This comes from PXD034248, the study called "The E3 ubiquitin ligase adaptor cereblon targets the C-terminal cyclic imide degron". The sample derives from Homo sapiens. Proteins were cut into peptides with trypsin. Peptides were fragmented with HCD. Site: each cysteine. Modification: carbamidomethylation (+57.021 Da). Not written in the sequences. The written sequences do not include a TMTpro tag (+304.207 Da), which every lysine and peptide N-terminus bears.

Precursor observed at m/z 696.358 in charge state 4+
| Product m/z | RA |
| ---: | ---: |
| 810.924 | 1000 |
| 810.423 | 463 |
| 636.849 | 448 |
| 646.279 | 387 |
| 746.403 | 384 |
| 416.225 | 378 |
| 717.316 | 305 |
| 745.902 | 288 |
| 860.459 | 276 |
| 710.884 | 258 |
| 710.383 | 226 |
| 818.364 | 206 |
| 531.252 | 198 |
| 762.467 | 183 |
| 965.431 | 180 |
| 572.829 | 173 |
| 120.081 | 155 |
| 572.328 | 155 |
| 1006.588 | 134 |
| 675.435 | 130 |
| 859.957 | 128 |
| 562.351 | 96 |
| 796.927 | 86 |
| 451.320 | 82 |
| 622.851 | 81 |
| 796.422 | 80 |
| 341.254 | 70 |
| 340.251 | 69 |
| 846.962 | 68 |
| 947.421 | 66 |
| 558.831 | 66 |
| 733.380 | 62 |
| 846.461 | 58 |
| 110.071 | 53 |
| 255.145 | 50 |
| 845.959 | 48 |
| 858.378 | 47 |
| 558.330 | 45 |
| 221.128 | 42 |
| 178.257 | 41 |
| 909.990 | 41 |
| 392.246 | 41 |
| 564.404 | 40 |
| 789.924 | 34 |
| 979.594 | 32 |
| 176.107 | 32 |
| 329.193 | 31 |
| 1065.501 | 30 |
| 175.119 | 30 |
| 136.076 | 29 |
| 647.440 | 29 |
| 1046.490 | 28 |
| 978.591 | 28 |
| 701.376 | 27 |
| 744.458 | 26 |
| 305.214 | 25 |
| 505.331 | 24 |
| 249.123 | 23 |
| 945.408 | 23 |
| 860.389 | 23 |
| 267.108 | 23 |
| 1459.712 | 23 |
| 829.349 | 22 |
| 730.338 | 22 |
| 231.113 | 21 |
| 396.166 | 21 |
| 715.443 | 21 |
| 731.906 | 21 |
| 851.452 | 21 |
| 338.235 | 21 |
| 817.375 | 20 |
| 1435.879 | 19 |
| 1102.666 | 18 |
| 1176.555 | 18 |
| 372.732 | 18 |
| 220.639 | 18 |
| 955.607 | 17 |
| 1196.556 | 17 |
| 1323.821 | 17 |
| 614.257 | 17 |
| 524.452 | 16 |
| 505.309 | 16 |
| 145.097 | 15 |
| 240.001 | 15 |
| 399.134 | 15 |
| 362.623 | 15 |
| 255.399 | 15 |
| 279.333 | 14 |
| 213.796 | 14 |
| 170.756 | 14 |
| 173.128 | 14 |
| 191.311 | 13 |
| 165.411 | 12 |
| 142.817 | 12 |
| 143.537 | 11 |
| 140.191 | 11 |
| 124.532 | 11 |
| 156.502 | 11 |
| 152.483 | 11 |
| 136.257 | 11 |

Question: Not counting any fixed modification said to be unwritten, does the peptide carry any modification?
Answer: Yes, the peptide is modified: deamidation on N18.

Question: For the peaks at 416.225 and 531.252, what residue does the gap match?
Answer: Delta = 115.027; match: aspartate (D) (residue mass 115.027).

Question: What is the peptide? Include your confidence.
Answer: SLGISPFHEFAEVVFTAN[+0.9840]DSGPR
Match confidence: confident, 99%

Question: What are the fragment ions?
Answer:
- 110.071: immonium H
- 120.081: immonium F
- 175.119: y1
- 221.128: FT-CO internal
- 231.113: FT-H2O internal
- 249.123: FT internal
- 255.145: y2-NH3
- 267.108: HE internal
- 305.214: cleaved tag
- 329.193: y3
- 392.246: b1
- 416.225: y4
- 505.331: b2
- 531.252: y5
- 562.351: b3
- 572.328: b8^2
- 572.829: b8^2 isotope
- 636.849: b9^2
- 646.279: y6
- 647.440: a4
- 675.435: b4
- 701.376: b10-H2O^2
- 710.383: b10^2
- 710.884: b10^2 isotope
- 717.316: y7
- 744.458: b5-H2O
- 745.902: b11^2
- 746.403: b11^2 isotope
- 762.467: b5
- 810.423: b12^2
- 818.364: y8
- 859.957: b13^2
- 947.421: y9-H2O
- 965.431: y9
- 978.591: a7
- 979.594: a7 isotope
- 1006.588: b7
- 1046.490: y10-H2O

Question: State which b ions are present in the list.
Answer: b1, b2, b3, b4, b5, b7, b8, b9, b10, b11, b12 and b13.

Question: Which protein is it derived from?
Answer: Transthyretin (TTR, O46375, Bos taurus), residues 101 to 123.